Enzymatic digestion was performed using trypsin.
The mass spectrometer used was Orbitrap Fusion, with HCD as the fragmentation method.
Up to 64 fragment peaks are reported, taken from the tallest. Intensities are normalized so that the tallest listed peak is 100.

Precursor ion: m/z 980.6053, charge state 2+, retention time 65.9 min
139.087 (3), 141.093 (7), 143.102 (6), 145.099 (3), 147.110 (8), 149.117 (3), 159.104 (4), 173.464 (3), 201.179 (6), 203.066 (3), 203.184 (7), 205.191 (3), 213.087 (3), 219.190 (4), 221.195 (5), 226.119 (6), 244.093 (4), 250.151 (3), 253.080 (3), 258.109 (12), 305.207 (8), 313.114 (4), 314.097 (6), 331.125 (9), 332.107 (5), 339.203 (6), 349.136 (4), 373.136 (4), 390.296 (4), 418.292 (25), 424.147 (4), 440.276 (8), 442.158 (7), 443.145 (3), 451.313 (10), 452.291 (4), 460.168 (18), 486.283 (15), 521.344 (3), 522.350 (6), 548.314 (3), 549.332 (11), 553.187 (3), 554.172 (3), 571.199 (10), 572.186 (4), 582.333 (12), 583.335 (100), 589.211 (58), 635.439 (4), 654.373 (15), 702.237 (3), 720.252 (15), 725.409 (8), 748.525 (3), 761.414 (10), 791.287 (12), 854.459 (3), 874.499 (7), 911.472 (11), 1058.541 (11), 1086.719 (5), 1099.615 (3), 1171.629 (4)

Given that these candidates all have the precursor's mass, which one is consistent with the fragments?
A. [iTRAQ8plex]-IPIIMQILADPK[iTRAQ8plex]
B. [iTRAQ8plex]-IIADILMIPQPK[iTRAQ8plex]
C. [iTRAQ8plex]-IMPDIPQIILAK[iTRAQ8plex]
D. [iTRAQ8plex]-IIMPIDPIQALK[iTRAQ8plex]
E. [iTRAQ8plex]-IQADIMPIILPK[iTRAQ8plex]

[iTRAQ8plex]-IMPDIPQIILAK[iTRAQ8plex], candidate C.

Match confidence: 0.99
Fragment assignments:
- 418.292: b1
- 549.332: b2
- 761.414: b4
- 451.313: y1
- 874.499: b5
- 522.350: y2
- 1086.719: y7
- 390.296: a1
- 635.439: y3
- 1099.615: b7
- 521.344: a2
- 748.525: y4